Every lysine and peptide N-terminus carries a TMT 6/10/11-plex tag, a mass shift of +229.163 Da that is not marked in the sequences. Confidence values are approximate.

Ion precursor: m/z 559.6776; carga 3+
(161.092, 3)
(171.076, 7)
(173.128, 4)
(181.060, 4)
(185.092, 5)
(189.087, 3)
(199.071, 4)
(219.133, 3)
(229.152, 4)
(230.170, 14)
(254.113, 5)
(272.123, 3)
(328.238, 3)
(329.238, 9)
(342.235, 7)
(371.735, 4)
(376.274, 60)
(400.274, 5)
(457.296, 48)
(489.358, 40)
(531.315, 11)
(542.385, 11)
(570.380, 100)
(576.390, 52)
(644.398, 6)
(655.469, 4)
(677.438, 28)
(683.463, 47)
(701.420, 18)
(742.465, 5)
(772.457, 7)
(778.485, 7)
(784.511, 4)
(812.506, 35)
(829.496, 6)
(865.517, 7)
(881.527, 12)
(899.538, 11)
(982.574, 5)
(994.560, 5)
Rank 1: VQLIESTTSLK
Match probability: 0.99
Modifications: only the fixed ones
Molecular formula: C69[13C]8H135N15[15N]2O23
Calculated monoisotopic mass: 1676.0126 Da
Precursor mass error: -1.0 ppm
Bond coverage: 10 of 10
Organism: Drosophila melanogaster
Observed mass: 1676.011 Da
What each peak is: 376.274 (y1) | 489.358 (y2) | 576.390 (y3) | 677.438 (y4) | 778.485 (y5) | 865.517 (y6) | 994.560 (y7) | 329.238 (b1) | 457.296 (b2) | 570.380 (b3) | 683.463 (b4) | 812.506 (b5) | 899.538 (b6) | 881.527 (b6-H2O) | 982.574 (b7-H2O) | 542.385 (a3) | 655.469 (a4) | 784.511 (a5) | 161.092 (ST-CO internal) | 171.076 (ST-H2O internal) | 189.087 (ST internal) | 230.170 (intact tag)

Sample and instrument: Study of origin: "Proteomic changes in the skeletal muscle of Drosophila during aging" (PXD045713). The sample originates from Drosophila melanogaster. The sample: run type: fraction series; strain: w1118; material: thorax (skeletal muscle), male; mixed conditions: age 1 week and 8 weeks; fraction: 4. Proteolysis was carried out with trypsin. Instrument used: Orbitrap Fusion. Fragmentation used: HCD.